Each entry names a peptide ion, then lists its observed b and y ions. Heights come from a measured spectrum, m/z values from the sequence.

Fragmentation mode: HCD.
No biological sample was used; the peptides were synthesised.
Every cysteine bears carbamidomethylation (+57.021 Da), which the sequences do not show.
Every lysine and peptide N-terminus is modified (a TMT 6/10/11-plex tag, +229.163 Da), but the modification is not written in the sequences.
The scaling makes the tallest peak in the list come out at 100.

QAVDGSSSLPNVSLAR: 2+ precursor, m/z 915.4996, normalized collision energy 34
175.119/39 "y_1"
246.156/6 "y_2"
358.229/93 "b_1"
359.240/11 "y_3"
429.266/73 "b_2"
446.272/14 "y_4"
528.334/46 "b_3"
545.341/7 "y_5"
643.361/100 "b_4"
659.383/3 "y_6"
700.383/7 "b_5"
701.370/1 "y_14 2+"
756.436/31 "y_7"
787.415/7 "b_6"
869.520/7 "y_8"
874.447/7 "b_7"
956.552/6 "y_9"
961.479/14 "b_8"
1043.584/6 "y_10"
1074.563/25 "b_9"
1130.616/4 "y_11"
1187.638/59 "y_12"
1285.659/5 "b_11"
1302.665/21 "y_13"
1384.727/3 "b_12"
1401.733/10 "y_14"
1471.759/2 "b_13"
1472.770/16 "y_15"
1584.843/1 "b_14"
1655.880/2 "b_15"

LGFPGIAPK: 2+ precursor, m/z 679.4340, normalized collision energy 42
343.254/28 "b_1"
376.276/20 "y_1"
400.276/54 "b_2"
473.328/100 "y_2"
544.366/27 "y_3"
547.344/39 "b_3"
644.397/1 "b_4"
657.450/3 "y_4"
701.418/17 "b_5"
714.471/4 "y_5"
811.524/23 "y_6"
814.502/12 "b_6"
885.540/8 "b_7"
1015.614/3 "y_8"

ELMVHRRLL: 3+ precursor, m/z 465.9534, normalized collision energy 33
347.727/11 "y_5 2+"
359.213/33 "b_1"
401.287/22 "y_3"
420.236/11 "b_5 2+"
462.782/11 "y_7 2+"
472.297/89 "b_2"
498.287/11 "b_6 2+"
519.324/44 "y_8 2+"
576.337/11 "b_7 2+"
603.337/100 "b_3"
702.406/33 "b_4"

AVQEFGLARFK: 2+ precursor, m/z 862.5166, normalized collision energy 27
301.207/80 "b_1"
376.276/45 "y_1"
400.276/100 "b_2"
523.344/34 "y_2"
528.334/47 "b_3"
534.332/55 "y_7 2+"
601.348/36 "b_9 2+"
657.377/89 "b_4"
712.417/17 "y_10 2+"
750.482/27 "y_4"
804.445/36 "b_5"
920.588/34 "y_6"
1067.656/90 "y_7"
1196.699/22 "y_8"
1201.689/17 "b_9"
1324.757/71 "y_9"
1423.826/36 "y_10"

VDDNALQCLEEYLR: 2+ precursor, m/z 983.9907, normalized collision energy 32
175.119/45 "y_1"
288.203/7 "y_2"
329.239/38 "b_1"
444.266/60 "b_2"
451.266/30 "y_3"
559.292/100 "b_3"
580.309/31 "y_4"
673.335/19 "b_4"
709.352/7 "y_5"
744.373/30 "b_5"
822.436/7 "y_6"
857.457/31 "b_6"
982.466/12 "y_7"
985.515/24 "b_7"
1110.525/13 "y_8"
1145.546/10 "b_8"
1223.609/11 "y_9"
1258.630/6 "b_9"
1294.646/9 "y_10"
1387.672/11 "b_10"
1408.689/40 "y_11"
1516.715/10 "b_11"
1523.716/18 "y_12"
1638.743/16 "y_13"
1679.778/4 "b_12"
1792.862/6 "b_13"

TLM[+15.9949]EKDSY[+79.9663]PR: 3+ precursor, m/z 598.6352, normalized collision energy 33
175.119/13 "y_1"
272.172/13 "y_2"
331.218/9 "b_1"
444.302/7 "b_2"
515.201/3 "y_3"
537.763/19 "y_6 2+"
539.323/9 "b_5 2+"
591.337/2 "b_3"
596.836/100 "b_6 2+"
602.233/90 "y_4"
640.352/8 "b_7 2+"
675.802/2 "y_8 2+"
717.260/5 "y_5"
720.380/4 "b_4"
732.344/4 "y_9 2+"
761.867/13 "b_8 2+"
810.393/9 "b_9 2+"

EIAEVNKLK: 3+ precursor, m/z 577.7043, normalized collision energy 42
359.213/100 "b_1"
376.276/84 "y_1"
423.812/11 "y_3 2+"
472.297/48 "b_2"
480.834/13 "y_4 2+"
489.360/42 "y_2"
530.368/28 "y_5 2+"
543.334/31 "b_3"
594.889/16 "y_6 2+"
621.877/24 "b_7 2+"
630.408/34 "y_7 2+"
672.377/62 "b_4"
678.419/17 "b_8 2+"
686.950/44 "y_8 2+"
771.445/26 "b_5"
846.618/6 "y_3"
885.488/12 "b_6"
960.661/12 "y_4"
1059.729/5 "y_5"
1188.772/4 "y_6"
1259.809/5 "y_7"

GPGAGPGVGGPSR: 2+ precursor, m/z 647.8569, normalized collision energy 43
175.119/69 "y_1"
262.151/6 "y_2"
287.192/100 "b_1"
359.204/29 "y_3"
416.225/25 "y_4"
441.266/40 "b_3"
473.247/37 "y_5"
512.303/62 "b_4"
569.324/100 "b_5"
572.315/14 "y_6"
629.337/10 "y_7"
723.399/94 "b_7"
726.389/40 "y_8"
783.411/55 "y_9"
822.467/40 "b_8"
854.448/23 "y_10"
879.489/38 "b_9"
911.469/24 "y_11"
936.510/40 "b_10"
1008.522/73 "y_12"

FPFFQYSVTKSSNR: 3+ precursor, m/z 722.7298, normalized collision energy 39
175.119/23 "y_1"
289.162/4 "y_2"
376.194/4 "y_3"
377.239/100 "b_1"
410.746/4 "y_5 2+"
461.269/7 "y_6 2+"
463.226/12 "y_4"
474.291/4 "b_2"
510.804/4 "y_7 2+"
554.320/8 "y_8 2+"
621.360/50 "b_3"
635.851/9 "y_9 2+"
699.881/9 "y_10 2+"
768.428/26 "b_4"
773.415/21 "y_11 2+"
820.484/6 "y_5"
846.949/7 "y_12 2+"
852.482/2 "b_10 2+"
895.475/79 "y_13 2+"
895.998/82 "b_11 2+"
896.487/51 "b_5"
921.531/11 "y_6"
996.535/6 "b_13 2+"
1020.600/7 "y_7"
1059.550/3 "b_6"
1107.632/11 "y_8"
1146.582/2 "b_7"
1270.695/7 "y_9"
1398.754/2 "y_10"
1545.822/2 "y_11"